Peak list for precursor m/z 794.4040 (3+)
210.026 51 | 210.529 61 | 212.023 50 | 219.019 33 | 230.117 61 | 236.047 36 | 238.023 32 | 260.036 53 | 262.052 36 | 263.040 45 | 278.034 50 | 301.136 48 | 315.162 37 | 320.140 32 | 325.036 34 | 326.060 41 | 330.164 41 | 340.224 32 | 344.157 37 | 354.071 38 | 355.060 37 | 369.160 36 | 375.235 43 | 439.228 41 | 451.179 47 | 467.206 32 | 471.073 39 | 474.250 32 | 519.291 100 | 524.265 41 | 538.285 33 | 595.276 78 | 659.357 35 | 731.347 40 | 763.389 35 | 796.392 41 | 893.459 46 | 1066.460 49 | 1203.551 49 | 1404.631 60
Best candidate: GANTSFVKNPTGNTVVM[Oxidation]QPQFK 0.60; other 0.40
Neutral mass: 2380.190 Da
Annotated peaks: {"b(4)": 344.157, "y(4)": 519.291, "y(9)-H2O^2": 538.285, "y(7)": 893.459}

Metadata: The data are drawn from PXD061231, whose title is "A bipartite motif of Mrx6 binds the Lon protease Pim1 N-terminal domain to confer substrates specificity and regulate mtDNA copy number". Origin (species): Saccharomyces cerevisiae. The study asks how the Pet20-domain protein Mrx6, with Pet20 and Mam33, regulates mitochondrial DNA copy number in budding yeast through the Lon protease Pim1. Mitochondrial proteomes and immunoprecipitates from wild-type and mutant strains were analysed by LC-MS/MS to find proteins stabilised when the Mrx6-Pim1 interaction is lost. The sample: material: mitochondria. Proteins were digested with trypsin. Spectra from impact II. Peaks come from MaxQuant's processed lists, in which most multiply charged fragments are given as 1+.